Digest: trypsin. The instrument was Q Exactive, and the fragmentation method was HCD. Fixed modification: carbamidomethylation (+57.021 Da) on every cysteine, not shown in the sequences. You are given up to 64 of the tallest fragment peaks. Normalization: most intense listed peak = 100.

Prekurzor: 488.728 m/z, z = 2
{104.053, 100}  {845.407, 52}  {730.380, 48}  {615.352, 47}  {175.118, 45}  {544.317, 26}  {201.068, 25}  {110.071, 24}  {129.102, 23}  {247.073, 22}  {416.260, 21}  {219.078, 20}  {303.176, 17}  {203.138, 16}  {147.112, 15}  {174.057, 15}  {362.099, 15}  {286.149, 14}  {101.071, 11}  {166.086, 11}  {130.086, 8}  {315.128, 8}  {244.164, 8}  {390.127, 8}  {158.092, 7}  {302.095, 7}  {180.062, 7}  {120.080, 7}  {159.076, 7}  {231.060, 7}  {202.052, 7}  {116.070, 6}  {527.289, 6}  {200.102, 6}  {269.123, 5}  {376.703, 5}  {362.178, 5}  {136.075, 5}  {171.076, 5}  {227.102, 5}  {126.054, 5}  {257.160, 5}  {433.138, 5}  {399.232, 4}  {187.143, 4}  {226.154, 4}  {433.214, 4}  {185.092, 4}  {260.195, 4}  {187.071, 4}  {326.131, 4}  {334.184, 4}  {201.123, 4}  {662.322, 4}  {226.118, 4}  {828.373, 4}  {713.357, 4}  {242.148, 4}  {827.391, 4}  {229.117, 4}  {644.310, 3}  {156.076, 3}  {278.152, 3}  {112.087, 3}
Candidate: MDDAQIQR
Assignment confidence: 0.99
Not ruled out: none close
Modifications: none
Elemental formula: C38H65N13O15S
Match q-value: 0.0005
Observed mass: 975.441 Da
Order taken from the database: none
Labelled peaks:
{104.053, 100}[imm(M)]  {845.407, 52}[y7]  {730.380, 48}[y6]  {615.352, 47}[y5]  {175.118, 45}[y1]  {544.317, 26}[y4]  {201.068, 25}[?]  {110.071, 24}[?]  {129.102, 23}[?]  {247.073, 22}[b2]  {416.260, 21}[y3]  {219.078, 20}[a2]  {303.176, 17}[y2]  {203.138, 16}[?]  {147.112, 15}[?]  {174.057, 15}[?]  {362.099, 15}[b3]  {286.149, 14}[y2-NH3]  {101.071, 11}[imm(Q)]  {166.086, 11}[?]  {130.086, 8}[?]  {315.128, 8}[internal DAQ]  {244.164, 8}[?]  {390.127, 8}[?]  {158.092, 7}[y1-NH3]  {302.095, 7}[internal DDA]  {180.062, 7}[?]  {120.080, 7}[?]  {159.076, 7}[internal DA-CO]  {231.060, 7}[internal DD]  {202.052, 7}[?]  {116.070, 6}[?]  {527.289, 6}[y4-NH3]  {200.102, 6}[internal AQ]  {269.123, 5}[?]  {376.703, 5}[?]  {362.178, 5}[?]  {136.075, 5}[?]  {171.076, 5}[?]  {227.102, 5}[?]  {126.054, 5}[?]  {257.160, 5}[?]  {433.138, 5}[b4]  {399.232, 4}[y3-NH3]  {187.143, 4}[?]  {226.154, 4}[?]  {433.214, 4}[?]  {185.092, 4}[?]  {260.195, 4}[?]  {187.071, 4}[internal DA]  {326.131, 4}[?]  {334.184, 4}[?]  {201.123, 4}[?]  {662.322, 4}[?]  {226.118, 4}[?]  {828.373, 4}[y7-NH3]  {713.357, 4}[y6-NH3]  {242.148, 4}[internal QI]  {827.391, 4}[y7-H2O]  {229.117, 4}[?]  {644.310, 3}[?]  {156.076, 3}[?]  {278.152, 3}[?]  {112.087, 3}[imm(R-NH3)]